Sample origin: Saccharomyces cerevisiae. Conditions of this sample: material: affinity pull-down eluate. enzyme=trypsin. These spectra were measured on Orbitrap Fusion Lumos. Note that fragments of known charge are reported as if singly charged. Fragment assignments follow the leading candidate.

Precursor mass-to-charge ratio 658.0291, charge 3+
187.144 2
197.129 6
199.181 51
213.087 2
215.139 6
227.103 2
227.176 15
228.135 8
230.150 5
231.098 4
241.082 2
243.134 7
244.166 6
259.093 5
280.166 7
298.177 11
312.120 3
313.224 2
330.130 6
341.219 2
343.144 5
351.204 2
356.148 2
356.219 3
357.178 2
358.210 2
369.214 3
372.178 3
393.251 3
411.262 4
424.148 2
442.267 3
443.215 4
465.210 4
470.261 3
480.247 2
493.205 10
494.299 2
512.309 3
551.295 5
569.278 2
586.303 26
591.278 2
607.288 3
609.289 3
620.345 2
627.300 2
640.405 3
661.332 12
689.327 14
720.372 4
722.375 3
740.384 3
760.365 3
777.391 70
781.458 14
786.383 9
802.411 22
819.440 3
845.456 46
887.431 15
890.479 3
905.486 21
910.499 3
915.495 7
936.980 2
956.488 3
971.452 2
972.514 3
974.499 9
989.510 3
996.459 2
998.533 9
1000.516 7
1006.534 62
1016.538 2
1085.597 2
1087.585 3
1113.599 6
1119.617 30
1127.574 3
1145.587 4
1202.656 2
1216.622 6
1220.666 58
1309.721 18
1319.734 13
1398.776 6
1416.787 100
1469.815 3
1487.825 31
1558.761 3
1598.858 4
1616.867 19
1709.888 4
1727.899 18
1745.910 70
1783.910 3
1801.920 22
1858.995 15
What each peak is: 551.295: y(4), 777.391: y(6) +PE, 905.486: y(7) +K, 1006.534: y(8) +T, 1119.617: y(9) +I, 1220.666: y(10) +T, 1319.734: y(11) +V, 1416.787: y(12) +P, 1487.825: y(13) +A, 1616.867: y(14) +E, 1745.910: y(15) +E, 1858.995: y(16) +I, 227.176: b(2) +II, 356.219: b(3) +E, 760.365: y(6)-NH3, 989.510: y(8)-NH3, 1202.656: y(10)-H2O, 1398.776: y(12)-H2O, 1469.815: y(13)-H2O, 1598.858: y(14)-H2O, 1727.899: y(15)-H2O, 890.479: b(16)-H2O^2, 199.181: a(2), 187.144: int(TI-CO), 197.129: int(PV), 213.087: int(ET-H2O), 215.139: int(TI), 227.103: int(PE), 230.150: int(TK), 231.098: int(ET), 241.082: int(EE-H2O), 243.134: int(IE), 259.093: int(EE), 280.166: int(PVT-H2O), 298.177: int(PVT), 312.120: int(EEA-H2O), 330.130: int(EEA), 369.214: int(APVT), 372.178: int(IEE), 411.262: int(PVTI), 443.215: int(IEEA), 512.309: int(PVTIT), 640.405: int(PVTITK)
Match: IIEEAPVTITKPETFQR [0.99]
PTMs: none | Intensity explained: 65% | Bond coverage: 12 of 16 | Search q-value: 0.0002 | Precursor neutral mass: 1971.065 Da | Order not fixed by the main ion series: P12-E13, T14-R17